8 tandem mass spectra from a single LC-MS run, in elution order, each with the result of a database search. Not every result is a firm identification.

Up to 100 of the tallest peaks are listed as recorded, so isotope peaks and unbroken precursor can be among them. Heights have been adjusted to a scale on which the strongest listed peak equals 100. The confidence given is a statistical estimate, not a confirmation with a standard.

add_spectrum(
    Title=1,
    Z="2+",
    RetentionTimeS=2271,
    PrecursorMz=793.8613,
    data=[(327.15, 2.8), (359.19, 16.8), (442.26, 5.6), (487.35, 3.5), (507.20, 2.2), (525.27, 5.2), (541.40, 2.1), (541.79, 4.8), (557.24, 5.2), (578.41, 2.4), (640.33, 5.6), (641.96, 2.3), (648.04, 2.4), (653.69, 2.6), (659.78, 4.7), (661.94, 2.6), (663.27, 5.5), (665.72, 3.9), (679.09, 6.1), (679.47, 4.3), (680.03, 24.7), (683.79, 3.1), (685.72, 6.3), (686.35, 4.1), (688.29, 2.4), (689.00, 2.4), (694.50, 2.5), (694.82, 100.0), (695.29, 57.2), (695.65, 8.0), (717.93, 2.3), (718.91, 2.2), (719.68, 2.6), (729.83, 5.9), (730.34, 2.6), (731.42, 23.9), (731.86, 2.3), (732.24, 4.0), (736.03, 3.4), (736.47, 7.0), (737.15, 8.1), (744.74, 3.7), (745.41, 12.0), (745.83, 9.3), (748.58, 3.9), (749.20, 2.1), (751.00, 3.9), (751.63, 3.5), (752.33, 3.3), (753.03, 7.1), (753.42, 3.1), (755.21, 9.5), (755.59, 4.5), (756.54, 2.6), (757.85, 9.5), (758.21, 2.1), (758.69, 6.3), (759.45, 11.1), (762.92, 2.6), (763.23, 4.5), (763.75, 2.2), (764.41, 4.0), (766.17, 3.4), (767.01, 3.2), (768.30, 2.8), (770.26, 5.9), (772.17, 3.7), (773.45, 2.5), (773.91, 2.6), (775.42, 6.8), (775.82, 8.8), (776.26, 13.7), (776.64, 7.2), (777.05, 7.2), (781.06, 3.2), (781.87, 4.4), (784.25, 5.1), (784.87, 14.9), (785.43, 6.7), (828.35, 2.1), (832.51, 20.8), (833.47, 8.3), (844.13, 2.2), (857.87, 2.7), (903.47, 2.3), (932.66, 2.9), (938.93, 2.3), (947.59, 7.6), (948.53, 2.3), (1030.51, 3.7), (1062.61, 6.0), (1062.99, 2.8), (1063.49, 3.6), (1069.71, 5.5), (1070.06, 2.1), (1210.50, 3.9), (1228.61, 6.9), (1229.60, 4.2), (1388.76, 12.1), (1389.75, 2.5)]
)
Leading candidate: PTPNDDDTPFQPSR
Match probability: 0.99
Other possibilities: none in contention
Mass error: +4.5 ppm
Fragment assignments:
694.82,y12++
731.42,y6+
832.51,y7+
359.19,y3+
784.87,p-H2O++
1388.76,y12+
745.41,y13++
755.21,b7+
833.47,y7+ M+1
947.59,y8+
1228.61,b11+
1062.61,y9+
640.33,b6+
525.27,b5+
1229.60,b11+ M+1
1210.50,b11-H2O+
487.35,y4+
1389.75,y12+ M+1
948.53,y8+ M+1
507.20,b5-H2O+

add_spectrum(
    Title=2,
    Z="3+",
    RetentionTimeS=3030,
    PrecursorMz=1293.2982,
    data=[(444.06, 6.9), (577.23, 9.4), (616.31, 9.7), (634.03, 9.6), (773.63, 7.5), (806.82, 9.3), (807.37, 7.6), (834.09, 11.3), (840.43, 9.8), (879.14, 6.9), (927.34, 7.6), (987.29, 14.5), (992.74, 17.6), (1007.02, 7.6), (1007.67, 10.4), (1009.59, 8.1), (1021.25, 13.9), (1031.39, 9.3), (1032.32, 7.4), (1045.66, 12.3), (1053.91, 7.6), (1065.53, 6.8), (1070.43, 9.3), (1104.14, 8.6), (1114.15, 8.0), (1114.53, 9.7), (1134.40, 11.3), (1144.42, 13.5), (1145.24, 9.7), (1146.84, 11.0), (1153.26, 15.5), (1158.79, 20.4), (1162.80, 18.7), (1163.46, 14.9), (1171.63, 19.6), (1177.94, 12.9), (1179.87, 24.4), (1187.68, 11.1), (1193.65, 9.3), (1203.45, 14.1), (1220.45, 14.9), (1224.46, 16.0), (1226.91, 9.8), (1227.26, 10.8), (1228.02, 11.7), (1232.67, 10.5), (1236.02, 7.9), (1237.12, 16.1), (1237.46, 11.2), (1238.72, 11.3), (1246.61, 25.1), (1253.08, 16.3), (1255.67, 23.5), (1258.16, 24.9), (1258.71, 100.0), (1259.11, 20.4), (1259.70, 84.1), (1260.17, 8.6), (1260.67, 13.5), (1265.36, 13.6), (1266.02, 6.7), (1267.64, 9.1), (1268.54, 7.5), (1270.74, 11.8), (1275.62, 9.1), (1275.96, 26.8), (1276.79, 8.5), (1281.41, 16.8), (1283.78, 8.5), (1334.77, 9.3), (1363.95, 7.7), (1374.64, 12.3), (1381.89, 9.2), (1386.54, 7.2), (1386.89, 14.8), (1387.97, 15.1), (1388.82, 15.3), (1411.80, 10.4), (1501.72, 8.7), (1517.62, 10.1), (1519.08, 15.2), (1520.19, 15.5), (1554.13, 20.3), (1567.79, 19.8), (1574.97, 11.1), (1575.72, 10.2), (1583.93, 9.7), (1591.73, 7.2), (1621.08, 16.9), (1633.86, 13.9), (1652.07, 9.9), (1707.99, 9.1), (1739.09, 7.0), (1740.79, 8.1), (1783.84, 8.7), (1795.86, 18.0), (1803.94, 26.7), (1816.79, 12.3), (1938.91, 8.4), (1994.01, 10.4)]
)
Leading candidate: GSNGSAPVKPTNQATLNTSSNLYGMGAPGGGLAAGYQDPR picked at isotope +1
Match probability: 0.40
Other possibilities: GSNGSAPVKPTNQATLNTSSNLYGMGAPGGGLAAGYQ[Deamidated]DPR - 0.20; GSNGSAPVKPTNQATLNTSSN[Deamidated]LYGMGAPGGGLAAGYQDPR - 0.05
Fragment assignments (best match):
1258.71,y13+
1386.89,y15+
1177.94,y24++
1238.72,b13+
1574.97,y17+
1517.62,y16+
1739.09,b18+

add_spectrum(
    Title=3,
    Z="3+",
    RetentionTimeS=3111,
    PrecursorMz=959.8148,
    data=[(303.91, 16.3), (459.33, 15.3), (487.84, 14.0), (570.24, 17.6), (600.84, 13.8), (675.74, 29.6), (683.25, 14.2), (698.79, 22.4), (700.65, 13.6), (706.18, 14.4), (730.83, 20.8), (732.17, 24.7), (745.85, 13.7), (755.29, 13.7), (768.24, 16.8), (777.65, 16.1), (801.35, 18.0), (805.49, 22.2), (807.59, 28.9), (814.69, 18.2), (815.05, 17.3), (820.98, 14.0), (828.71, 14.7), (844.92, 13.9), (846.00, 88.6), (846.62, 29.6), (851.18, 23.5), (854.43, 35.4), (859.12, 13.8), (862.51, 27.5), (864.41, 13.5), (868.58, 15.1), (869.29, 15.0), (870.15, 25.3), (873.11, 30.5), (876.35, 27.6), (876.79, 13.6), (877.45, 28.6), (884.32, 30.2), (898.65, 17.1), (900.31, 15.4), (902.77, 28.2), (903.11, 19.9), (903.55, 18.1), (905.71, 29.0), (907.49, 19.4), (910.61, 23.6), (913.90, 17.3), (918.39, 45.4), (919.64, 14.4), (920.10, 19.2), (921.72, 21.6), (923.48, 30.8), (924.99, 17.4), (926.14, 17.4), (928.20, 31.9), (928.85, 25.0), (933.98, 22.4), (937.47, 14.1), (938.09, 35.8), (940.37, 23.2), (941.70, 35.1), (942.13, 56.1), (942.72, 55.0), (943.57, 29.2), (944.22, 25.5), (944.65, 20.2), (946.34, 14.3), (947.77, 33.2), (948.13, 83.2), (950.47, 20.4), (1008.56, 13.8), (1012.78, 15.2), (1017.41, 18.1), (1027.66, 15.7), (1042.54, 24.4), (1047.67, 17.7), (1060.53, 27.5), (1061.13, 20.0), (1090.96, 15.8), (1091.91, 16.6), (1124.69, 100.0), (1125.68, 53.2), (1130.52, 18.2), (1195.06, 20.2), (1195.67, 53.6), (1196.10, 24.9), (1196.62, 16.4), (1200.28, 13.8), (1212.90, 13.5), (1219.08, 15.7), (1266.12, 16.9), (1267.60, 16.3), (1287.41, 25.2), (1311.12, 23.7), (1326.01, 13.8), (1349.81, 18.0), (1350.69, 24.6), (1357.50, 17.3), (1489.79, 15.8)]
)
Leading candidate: LLDDGDERKGPMSLPQPYTFKPSPST picked at isotope +1
Match probability: 0.25
Other possibilities: none in contention
Fragment assignments:
1124.69,y10+ or y20++
846.00,y23+++
918.39,y17++
884.32,y24+++
1287.41,b23++
732.17,y13++
1042.54,b9+
1195.06,b21++
1349.81,y12+
1027.66,y9+
864.41,y8+

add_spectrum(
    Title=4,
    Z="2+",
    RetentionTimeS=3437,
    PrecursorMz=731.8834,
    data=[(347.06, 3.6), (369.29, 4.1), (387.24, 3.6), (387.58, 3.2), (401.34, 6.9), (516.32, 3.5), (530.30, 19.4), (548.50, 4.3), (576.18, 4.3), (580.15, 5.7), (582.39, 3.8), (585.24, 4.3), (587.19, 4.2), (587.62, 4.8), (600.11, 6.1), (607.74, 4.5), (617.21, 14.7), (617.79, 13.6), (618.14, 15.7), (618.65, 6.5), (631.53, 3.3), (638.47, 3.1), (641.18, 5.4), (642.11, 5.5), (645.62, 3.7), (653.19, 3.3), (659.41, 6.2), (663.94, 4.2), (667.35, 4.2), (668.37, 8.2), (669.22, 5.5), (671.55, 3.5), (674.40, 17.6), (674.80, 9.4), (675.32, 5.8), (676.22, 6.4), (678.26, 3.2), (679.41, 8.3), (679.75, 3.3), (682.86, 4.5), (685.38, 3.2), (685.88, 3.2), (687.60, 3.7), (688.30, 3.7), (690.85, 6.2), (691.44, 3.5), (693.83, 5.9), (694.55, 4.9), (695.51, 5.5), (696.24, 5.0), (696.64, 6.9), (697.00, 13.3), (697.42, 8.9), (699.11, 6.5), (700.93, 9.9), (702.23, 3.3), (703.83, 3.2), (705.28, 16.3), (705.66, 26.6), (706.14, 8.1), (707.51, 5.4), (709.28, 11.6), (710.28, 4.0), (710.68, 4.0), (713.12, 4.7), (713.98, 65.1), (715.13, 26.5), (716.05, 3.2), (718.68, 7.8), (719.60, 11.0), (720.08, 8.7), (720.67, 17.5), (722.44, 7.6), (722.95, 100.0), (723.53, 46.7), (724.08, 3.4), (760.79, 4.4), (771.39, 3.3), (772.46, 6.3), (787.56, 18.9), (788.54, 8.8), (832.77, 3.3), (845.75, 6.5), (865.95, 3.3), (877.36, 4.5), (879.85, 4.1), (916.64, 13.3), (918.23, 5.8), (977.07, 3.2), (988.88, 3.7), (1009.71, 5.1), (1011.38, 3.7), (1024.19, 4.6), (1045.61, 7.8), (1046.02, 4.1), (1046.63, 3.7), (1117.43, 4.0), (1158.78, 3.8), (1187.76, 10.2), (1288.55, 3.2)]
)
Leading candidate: QFAAEEISAQ[Deamidated]VLR
Match probability: 0.98
Other possibilities: none in contention
Mass error: +4.0 ppm
Fragment assignments:
722.95,p-H2O++
530.30,b5-NH3+
787.56,y7+
674.40,y6+
916.64,y8+
1187.76,y11+
788.54,y7+ M+1
1045.61,y9+
401.34,b4-NH3+
772.46,b7-NH3+
659.41,b6-NH3+
771.39,b7-H2O+

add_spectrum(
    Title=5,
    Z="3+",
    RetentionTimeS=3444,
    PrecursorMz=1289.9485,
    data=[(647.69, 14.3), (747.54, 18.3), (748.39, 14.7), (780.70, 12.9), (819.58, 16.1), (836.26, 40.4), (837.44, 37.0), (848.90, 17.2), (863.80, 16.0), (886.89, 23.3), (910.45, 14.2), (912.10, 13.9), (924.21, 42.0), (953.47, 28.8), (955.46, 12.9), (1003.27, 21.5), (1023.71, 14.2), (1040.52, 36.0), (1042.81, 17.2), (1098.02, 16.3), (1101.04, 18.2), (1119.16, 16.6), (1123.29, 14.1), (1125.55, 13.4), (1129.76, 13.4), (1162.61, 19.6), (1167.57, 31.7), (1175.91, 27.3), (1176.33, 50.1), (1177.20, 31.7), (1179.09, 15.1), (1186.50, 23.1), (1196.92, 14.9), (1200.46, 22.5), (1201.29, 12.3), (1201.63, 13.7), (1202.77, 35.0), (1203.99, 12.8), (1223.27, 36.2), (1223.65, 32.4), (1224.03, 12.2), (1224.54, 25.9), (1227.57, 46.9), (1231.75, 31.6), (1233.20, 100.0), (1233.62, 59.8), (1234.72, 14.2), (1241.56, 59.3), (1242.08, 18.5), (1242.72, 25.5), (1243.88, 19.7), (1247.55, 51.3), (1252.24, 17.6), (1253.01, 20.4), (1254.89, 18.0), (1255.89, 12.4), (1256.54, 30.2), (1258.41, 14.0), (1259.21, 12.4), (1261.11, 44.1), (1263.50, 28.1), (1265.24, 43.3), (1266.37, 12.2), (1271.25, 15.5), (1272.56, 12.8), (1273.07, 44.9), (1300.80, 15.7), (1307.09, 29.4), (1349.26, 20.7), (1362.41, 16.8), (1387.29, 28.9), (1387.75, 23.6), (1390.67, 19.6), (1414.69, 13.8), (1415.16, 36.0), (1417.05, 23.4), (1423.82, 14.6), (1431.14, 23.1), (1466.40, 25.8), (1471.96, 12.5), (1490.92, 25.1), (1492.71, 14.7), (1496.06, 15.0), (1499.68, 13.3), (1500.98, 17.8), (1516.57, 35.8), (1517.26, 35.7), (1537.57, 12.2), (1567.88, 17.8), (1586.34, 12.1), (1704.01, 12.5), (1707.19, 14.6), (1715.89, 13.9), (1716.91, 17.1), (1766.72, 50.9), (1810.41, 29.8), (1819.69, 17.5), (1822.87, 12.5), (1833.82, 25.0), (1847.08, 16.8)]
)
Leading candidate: APETQYQHPEIQADLVTSSGSQLSGSDGFGPSYISGR picked at isotope +1
Match probability: 0.65
Other possibilities: none in contention
Fragment assignments:
1233.62,y35+++
1241.56,b23++
836.26,y8+
1223.27,y25++
1040.52,y10+
1516.57,b29++
747.54,b13++
1847.08,b36++
1499.68,y15+
955.46,b8+

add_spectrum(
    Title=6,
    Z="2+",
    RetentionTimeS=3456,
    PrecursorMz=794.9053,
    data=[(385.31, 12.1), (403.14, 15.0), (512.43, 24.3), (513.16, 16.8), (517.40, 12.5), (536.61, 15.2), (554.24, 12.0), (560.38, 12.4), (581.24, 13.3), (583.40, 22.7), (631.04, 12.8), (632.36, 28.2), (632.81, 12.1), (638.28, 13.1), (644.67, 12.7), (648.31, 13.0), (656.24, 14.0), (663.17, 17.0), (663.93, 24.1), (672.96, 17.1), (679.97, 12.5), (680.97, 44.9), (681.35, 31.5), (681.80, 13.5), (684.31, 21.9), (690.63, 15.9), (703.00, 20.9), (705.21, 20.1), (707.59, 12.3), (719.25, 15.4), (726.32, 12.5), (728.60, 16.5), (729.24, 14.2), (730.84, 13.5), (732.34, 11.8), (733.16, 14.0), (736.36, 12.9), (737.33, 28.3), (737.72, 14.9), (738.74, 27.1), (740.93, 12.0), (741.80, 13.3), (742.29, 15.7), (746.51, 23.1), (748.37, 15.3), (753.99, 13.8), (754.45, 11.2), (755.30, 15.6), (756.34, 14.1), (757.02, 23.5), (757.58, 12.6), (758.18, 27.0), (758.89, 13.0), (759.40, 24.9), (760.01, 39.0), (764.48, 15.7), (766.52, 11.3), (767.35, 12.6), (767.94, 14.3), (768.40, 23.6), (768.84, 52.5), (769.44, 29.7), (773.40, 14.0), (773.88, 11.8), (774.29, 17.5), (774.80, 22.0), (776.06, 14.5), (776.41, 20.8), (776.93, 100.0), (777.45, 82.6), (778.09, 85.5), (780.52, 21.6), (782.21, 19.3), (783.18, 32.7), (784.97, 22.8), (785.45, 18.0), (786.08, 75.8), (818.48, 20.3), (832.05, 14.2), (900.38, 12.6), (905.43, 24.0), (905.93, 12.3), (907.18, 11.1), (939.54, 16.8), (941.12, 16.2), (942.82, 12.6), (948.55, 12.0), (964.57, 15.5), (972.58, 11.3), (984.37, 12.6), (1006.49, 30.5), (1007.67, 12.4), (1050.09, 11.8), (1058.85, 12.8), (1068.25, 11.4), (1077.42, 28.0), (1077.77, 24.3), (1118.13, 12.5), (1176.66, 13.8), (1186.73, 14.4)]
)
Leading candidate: ADILVATSWDNQ[Deamidated]VR
Match probability: 0.60
Other possibilities: ADILVATSWDN[Deamidated]QVR - 0.25
Localization is not certain.
Species: Arabidopsis thaliana
Fragment assignments (best match):
786.08,p-H2O++
1006.49,y8+
632.36,y5+
1077.42,y9+
512.43,b5+
905.43,y7+
583.40,b6+
684.31,b7+
818.48,y6+
939.54,b9-H2O+
403.14,y3+
1186.73,b11+
1176.66,y10+
517.40,y4+
1007.67,y8+ M+1
385.31,a4+ or y3-H2O+

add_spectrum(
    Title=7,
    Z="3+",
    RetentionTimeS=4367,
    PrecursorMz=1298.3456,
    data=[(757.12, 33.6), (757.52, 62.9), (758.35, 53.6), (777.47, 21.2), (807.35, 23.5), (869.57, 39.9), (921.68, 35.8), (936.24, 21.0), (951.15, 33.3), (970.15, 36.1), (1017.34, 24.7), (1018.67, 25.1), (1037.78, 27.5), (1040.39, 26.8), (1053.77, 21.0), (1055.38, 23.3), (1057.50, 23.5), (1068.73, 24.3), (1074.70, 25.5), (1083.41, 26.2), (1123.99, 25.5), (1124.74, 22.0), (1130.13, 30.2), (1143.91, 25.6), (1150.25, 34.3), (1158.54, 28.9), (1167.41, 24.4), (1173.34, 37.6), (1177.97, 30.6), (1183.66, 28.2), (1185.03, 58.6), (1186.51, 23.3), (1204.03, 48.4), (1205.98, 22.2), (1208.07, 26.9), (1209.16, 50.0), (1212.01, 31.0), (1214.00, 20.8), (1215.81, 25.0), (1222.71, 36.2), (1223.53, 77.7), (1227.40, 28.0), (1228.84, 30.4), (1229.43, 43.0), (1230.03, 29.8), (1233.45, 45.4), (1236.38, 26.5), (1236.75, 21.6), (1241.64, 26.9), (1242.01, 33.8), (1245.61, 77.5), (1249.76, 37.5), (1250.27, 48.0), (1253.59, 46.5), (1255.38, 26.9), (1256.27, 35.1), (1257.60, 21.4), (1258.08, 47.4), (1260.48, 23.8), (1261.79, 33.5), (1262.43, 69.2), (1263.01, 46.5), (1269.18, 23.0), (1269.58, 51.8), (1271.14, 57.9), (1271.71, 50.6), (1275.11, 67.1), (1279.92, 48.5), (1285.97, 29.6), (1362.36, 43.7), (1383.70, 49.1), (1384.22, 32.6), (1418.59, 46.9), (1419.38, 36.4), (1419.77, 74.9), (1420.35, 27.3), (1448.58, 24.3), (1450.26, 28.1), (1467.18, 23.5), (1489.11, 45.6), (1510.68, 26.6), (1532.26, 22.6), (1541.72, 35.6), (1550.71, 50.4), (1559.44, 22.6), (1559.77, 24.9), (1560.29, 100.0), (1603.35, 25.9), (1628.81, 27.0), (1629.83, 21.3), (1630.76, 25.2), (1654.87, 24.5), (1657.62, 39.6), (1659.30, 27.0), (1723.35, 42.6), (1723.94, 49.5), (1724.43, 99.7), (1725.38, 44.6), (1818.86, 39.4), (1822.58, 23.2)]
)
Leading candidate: QFGIPHLFDLPIRPTLSASGDSGTPEVVSDPLSDVAR picked at isotope +2
Match probability: 0.80
Other possibilities: none in contention
Fragment assignments:
757.52,y7+
1383.70,y13+
1204.03,b23++
1418.59,y28++
1362.36,y27++
1723.35,y33++
1541.72,y15+
1628.81,y16+
1510.68,b29++
1074.70,b20++
1467.18,b28++ or y29-H2O++
1055.38,b9+
1257.60,y25++
1629.83,y16+ M+1

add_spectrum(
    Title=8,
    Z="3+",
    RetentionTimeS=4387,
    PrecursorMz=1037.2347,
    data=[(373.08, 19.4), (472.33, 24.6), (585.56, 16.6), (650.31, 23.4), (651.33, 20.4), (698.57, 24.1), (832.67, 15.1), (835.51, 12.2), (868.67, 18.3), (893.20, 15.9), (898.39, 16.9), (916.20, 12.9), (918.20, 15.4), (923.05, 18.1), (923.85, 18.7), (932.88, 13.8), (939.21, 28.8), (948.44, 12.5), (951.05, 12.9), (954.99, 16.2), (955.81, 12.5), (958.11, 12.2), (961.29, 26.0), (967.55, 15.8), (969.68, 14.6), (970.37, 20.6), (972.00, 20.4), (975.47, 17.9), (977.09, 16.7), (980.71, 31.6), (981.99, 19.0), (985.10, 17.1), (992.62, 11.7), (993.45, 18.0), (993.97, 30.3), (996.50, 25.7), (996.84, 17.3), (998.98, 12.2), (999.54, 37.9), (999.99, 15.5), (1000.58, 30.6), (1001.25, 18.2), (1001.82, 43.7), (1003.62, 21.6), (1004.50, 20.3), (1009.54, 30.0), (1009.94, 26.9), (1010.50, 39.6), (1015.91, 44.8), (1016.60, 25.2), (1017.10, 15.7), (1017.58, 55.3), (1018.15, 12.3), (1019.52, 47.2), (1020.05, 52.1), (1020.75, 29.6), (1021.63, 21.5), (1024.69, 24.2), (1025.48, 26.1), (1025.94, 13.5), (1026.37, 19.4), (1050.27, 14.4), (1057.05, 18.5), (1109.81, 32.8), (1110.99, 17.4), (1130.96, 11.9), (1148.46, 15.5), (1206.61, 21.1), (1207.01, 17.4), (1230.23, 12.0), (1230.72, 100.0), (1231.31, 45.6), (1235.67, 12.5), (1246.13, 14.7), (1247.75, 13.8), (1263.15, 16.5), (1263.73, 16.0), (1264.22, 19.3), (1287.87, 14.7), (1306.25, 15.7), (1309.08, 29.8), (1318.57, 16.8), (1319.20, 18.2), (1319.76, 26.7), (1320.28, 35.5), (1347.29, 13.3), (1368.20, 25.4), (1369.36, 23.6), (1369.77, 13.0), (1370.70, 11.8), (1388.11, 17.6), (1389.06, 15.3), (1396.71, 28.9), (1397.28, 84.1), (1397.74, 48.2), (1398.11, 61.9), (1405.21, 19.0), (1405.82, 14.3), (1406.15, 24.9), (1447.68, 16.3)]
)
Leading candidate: TGAFC[Carbamidomethyl]IPTLEKIDPENNVIQAVILVPTR picked at isotope +1
Match probability: 0.65
Other possibilities: TGAFC[Carbamidomethyl]IPTLEKIDPENNVIQ[Deamidated]AVILVPTR - 0.05
Fragment assignments (best match):
1010.50,y18++
1109.81,y10+
996.50,y9+
472.33,y4+
698.57,y6+
650.31,b6+
373.08,y3+
1057.05,b19++
868.67,y8+
1319.20,b24++
1110.99,y10+ M+1
585.56,y5+
951.05,b17++
1230.23,y22++

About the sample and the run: Organism(s): Arabidopsis thaliana. Seedlings grown 12 days on Cu-sufficient or Cu-deficient plates; TST-AGO1 complexes purified on Strep-Tactin XT; short SDS-PAGE, in-gel trypsin digestion, C18 desalting; nanoLC C18 60 min gradient, Orbitrap Fusion positive DDA Top50 with CID ion-trap MS/MS. Recorded for this sample: strain: Col-0; material: seedlings; time: 12 days growth; extract: Strep-Tactin affinity purification of TST-AGO1 complexes. The sample was digested using trypsin. How were the spectra acquired? On Orbitrap Fusion, using CID. MS2 resolution: low (0.5 m/z tolerance).